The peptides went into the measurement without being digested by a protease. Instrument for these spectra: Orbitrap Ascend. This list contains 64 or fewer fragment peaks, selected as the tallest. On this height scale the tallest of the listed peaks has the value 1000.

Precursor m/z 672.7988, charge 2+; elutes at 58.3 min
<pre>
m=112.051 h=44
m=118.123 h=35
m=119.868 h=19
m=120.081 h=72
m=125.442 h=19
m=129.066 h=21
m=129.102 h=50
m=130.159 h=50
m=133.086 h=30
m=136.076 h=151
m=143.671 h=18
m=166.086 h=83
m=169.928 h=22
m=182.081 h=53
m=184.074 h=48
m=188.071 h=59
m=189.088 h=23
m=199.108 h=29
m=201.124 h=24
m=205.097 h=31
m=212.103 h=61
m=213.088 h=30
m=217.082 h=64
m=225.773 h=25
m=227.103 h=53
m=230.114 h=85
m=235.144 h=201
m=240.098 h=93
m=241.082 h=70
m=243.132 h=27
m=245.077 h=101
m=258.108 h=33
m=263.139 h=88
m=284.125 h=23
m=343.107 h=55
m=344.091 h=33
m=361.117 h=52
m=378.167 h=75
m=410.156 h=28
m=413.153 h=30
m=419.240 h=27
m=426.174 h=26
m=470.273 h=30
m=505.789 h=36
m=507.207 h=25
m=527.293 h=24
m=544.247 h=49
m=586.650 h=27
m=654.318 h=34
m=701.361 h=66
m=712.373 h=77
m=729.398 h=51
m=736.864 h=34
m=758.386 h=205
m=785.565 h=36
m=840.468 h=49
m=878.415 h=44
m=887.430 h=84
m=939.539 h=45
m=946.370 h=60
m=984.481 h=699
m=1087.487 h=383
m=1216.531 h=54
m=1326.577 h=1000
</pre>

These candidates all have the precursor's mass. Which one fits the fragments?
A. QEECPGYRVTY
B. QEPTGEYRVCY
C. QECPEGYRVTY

QECPEGYRVTY, choice C.

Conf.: 0.99
Matched peaks: y1 182.081, y5 701.361, y6 758.386, y7 887.430, y8 984.481, y9 1087.487, y9^2 544.247, y10 1216.531, b2 258.108, b3 361.117, b2-H2O 240.098, b2-NH3 241.082, b3-H2O 343.107, b3-NH3 344.091, b8-NH3 946.370, a2 230.114, int(PE-CO) 199.108, int(VT) 201.124, int(PE) 227.103, int(PEG) 284.125, int(YRV) 419.240, Y immonium 136.076